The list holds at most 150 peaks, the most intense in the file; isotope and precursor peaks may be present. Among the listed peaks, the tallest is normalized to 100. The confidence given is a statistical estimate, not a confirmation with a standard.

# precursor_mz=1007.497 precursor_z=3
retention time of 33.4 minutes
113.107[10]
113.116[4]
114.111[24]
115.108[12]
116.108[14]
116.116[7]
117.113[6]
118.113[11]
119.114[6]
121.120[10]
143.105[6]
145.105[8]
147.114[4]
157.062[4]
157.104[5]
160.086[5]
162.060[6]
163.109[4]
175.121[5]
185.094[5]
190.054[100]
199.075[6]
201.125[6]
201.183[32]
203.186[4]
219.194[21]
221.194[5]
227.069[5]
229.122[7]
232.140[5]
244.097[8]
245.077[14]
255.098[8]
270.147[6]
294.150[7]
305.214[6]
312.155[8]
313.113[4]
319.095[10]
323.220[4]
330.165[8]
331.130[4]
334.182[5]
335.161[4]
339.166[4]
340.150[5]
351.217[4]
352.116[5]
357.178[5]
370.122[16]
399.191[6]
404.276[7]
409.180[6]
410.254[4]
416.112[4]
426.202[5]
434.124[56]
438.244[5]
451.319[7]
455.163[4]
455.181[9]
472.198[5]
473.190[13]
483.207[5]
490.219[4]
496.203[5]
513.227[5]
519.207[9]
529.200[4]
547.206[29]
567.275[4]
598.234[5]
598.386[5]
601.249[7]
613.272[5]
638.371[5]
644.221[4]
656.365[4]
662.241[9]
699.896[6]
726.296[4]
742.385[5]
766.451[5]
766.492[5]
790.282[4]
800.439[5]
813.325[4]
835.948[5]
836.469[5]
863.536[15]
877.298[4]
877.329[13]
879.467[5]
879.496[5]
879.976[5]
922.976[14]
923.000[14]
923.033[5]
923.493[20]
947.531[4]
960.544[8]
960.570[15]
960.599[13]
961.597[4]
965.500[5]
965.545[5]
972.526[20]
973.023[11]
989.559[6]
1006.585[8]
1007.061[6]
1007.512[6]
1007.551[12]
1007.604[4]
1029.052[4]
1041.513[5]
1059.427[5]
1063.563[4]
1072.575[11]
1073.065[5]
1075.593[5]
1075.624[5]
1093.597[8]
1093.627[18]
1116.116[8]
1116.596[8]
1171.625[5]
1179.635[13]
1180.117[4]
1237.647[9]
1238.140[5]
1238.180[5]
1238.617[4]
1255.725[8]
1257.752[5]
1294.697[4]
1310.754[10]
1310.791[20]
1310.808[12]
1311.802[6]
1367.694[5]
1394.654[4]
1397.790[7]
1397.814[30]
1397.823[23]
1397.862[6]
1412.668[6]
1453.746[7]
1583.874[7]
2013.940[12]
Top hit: [+42.0106]-M[+15.9949]EDIDQSSLVSSSADSPPRPPPAFK[+304.2054]
Match confidence: confident
Mods: acetylation on the N-terminus, oxidation on M1 and an iTRAQ 8-plex tag on K25 | Matched intensity: 49% | Order taken from the database: A14-D15, P17-R19, P22-A23
Peaks accounted for: 451.319 y1 +K[+304.2054], 598.386 y2 +F, 766.492 y4 +PA, 863.536 y5 +P, 960.570 y6 +P, 1310.791 y9 +PPR, 1397.823 y10 +S, 1583.874 y12 +AD, 835.948 y13^2 +S, 879.467 y14^2 +S, 923.000 y15^2 +S, 972.526 y16^2 +V, 1029.052 y17^2 +L, 1072.575 y18^2 +S, 1116.116 y19^2 +S, 1180.117 y20^2 +Q, 1237.647 y21^2 +D, 190.054 b1 +[+42.0106]-M[+15.9949], 319.095 b2 +E, 434.124 b3 +D, 547.206 b4 +I, 662.241 b5 +D, 790.282 b6 +Q, 877.329 b7 +S, 1063.563 y18-18^2, 1171.625 y20-17^2, 255.098 b2-64, 370.122 b3-64, 416.112 b3-18, 483.207 b4-64, 529.200 b4-18, 598.234 b5-64, 644.221 b5-18, 726.296 b6-64, 813.325 b7-64, 1059.427 b9-18, 162.060 a1, 351.217 int. PPR, 357.178 int. IDQ, 438.244 int. SPPR, 473.190 int. EDID, 305.214 whole tag, 113.107 tag reporter, 113.116 tag reporter, 114.111 tag reporter, 115.108 tag reporter, 116.108 tag reporter, 116.116 tag reporter, 117.113 tag reporter, 118.113 tag reporter, 119.114 tag reporter, 121.120 tag reporter, 879.976 y14^2 iso1, 973.023 y16^2 iso1, 1238.140 y21^2 iso1, 1311.802 y9 iso1

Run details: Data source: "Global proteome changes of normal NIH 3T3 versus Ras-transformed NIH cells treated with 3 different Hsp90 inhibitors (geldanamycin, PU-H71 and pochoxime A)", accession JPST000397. Taxon: Mus musculus. The sample: material: cultured fibroblast cells; time: 24 h treatment; medium: DMEM with 10% fetal bovine serum; mixed in run: normal NIH-3T3 and Ras-transformed NIH-3T3 cells treated with vehicle (DMSO), geldanamycin, PU-H71 or pochoxime A. Digestion protease: trypsin. The instrument in this experiment was TripleTOF 5600.